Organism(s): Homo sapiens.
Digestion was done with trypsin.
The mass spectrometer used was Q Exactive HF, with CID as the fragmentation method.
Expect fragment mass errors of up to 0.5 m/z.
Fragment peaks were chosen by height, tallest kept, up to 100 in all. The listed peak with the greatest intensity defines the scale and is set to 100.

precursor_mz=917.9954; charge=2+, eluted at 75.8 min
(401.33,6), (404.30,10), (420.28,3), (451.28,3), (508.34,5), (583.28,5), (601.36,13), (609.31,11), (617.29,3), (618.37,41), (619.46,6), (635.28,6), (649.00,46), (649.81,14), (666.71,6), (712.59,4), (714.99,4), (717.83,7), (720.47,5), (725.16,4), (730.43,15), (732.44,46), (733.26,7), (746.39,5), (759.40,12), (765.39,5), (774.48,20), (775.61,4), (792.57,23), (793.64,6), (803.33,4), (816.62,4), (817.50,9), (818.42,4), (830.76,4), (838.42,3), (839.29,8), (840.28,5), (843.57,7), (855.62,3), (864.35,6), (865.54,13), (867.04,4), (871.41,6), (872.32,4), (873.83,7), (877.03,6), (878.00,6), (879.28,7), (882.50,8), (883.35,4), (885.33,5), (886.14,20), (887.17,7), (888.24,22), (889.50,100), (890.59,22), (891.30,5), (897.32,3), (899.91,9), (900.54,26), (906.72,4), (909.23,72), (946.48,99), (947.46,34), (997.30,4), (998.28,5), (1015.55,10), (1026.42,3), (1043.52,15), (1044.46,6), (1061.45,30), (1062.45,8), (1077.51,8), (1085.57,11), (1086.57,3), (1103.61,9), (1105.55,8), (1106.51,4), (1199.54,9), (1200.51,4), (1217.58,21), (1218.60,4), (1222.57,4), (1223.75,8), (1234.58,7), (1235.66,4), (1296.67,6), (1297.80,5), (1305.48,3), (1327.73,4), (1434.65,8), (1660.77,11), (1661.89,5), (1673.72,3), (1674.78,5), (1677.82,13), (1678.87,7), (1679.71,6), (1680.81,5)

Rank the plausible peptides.
[TMTpro]-VVDRDSEEAEIIR - secure, 99%

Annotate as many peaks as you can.
ion	m/z
b5	889.50
y8	946.48
precursor-H2O^2+	909.23
b3	618.37
y8 isotope	947.46
y9	1061.45
b5 isotope	890.59
y10	1217.58
b4	774.48
y6	730.43
y9-H2O	1043.52
y5	601.36
y10^2+	609.31
b12	1660.77
b1	404.30
y10-H2O	1199.54
y9 isotope	1062.45
b10	1434.65
b7	1105.55
b8	1234.58
y3	401.33
b5-H2O	871.41
b3 isotope	619.46
b12 isotope	1661.89
y5-H2O	583.28
a4	746.39
b8 isotope	1235.66
y10 isotope	1218.60
b5-H2O isotope	872.32
b4 isotope	775.61
b7 isotope	1106.51

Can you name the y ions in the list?
y3, y5, y6, y8, y9 and y10.

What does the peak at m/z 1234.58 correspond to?
m/z: 1234.58 | Ion: b8 | Description: the first 8 residues (VVDRDSEE), charge 1+